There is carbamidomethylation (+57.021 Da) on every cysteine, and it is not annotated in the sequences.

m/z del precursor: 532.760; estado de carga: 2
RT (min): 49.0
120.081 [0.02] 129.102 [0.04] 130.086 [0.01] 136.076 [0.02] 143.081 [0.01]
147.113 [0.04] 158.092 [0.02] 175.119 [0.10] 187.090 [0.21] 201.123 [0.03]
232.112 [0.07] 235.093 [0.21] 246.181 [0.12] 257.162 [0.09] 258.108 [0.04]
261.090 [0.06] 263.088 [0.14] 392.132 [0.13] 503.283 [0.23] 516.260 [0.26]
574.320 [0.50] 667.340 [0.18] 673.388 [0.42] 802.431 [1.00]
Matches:
1. MMEVAAADVK (prob. 0.99)
Modifications: none | Bonds covered: 6 of 9 | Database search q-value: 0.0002 | Species: Homo sapiens | Residues the ladder does not order: A6-D8
What each peak is:
  129.102 y1-H2O
  130.086 y1-NH3
  143.081 internal AA
  147.113 y1
  235.093 a2
  246.181 y2
  258.108 internal AAD
  261.090 internal ME
  263.088 b2
  392.132 b3
  503.283 y5
  574.320 y6
  673.388 y7
  802.431 y8

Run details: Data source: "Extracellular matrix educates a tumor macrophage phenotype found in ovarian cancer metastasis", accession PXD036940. The material is from Homo sapiens. Protease: trypsin. Note that the instrument was Q Exactive.